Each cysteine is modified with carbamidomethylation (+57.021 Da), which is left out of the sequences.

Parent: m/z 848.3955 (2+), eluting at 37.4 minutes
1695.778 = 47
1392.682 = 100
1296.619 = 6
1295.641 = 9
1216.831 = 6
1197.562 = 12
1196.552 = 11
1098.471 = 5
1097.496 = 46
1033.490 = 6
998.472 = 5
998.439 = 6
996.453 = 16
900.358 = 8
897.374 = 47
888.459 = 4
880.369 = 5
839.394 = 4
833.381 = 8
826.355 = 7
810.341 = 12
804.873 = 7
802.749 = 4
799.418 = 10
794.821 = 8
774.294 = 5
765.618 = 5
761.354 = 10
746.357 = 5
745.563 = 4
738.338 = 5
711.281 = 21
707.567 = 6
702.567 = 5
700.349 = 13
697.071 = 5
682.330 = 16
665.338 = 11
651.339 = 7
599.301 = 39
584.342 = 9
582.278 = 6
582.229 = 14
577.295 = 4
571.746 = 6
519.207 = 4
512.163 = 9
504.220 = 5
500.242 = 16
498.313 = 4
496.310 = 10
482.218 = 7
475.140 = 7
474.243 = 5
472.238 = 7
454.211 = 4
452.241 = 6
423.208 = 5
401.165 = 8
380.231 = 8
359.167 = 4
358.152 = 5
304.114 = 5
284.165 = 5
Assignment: SSEPVVTVSVECQM(ox)K
Certainty: confident
Next best: nothing close
PTMs: oxidation on M14
Formula: C69H118N18O27S2
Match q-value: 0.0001
Protein: Protein SON (SON, F1MYN8)
Location: 257-271
Protein's organism: Bos taurus
Precursor neutral mass: 1694.776 Da
Residues whose order the peaks leave open: C12-K15
Peak identities:
* 304.114 = b3
* 401.165 = b4
* 472.238 = a5
* 482.218 = b5-H2O
* 496.310 = int(PVVTV)
* 500.242 = b5
* 582.229 = y4
* 599.301 = b6
* 682.330 = b7-H2O
* 700.349 = b7
* 711.281 = y5
* 761.354 = y13^2
* 799.418 = b8
* 804.873 = y14^2
* 810.341 = y6
* 833.381 = y7-CH4SO
* 839.394 = precursor-H2O^2
* 880.369 = y7-NH3
* 897.374 = y7
* 996.453 = y8
* 1033.490 = y9-CH4SO
* 1097.496 = y9
* 1196.552 = y10
* 1197.562 = y10+i
* 1295.641 = y11
* 1392.682 = y12
* 1695.778 = precursor

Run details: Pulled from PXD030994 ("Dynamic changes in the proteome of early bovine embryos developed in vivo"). Origin (species): Bos taurus. The peptides come from proteins digested with trypsin. MS/MS acquired on timsTOF Pro.